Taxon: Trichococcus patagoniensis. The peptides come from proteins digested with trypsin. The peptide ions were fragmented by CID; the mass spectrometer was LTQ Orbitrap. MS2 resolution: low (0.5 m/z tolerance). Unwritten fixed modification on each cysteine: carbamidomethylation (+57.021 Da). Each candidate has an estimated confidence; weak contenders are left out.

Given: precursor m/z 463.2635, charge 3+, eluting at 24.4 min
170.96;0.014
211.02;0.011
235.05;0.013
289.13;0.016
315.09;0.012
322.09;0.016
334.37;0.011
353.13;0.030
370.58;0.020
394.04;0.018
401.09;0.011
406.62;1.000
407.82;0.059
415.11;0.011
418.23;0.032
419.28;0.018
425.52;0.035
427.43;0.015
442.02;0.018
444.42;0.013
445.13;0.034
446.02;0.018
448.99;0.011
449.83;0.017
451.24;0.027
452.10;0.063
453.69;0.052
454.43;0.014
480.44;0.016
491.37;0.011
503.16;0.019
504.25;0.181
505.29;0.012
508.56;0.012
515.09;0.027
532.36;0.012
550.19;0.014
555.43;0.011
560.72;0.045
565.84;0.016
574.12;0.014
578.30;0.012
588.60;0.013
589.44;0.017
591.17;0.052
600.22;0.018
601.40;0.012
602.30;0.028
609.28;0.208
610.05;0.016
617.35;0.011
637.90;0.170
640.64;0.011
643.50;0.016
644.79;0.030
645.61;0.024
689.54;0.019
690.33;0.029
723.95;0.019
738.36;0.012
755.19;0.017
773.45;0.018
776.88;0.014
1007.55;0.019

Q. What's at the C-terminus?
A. Arginine, symbol R.

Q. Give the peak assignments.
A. 418.23 y3, 504.25 y8 2+, 560.72 y9 2+, 609.28 y10 2+, 406.62 y10 3+, 637.90 y11 2+

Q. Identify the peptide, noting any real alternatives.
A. LGPIAYKLNENR
Estimated confidence: 99%

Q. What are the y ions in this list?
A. y3, y8, y9, y10 and y11.

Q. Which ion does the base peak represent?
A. At m/z 406.62: y10 3+, corresponding to the last 10 residues (PIAYKLNENR), charge 3+.

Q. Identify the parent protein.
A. Permease IIC component (C8U37_12051, A0A2T5IDA7), residues 12 to 23.

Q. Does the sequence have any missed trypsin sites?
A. It contains 1, located after K7.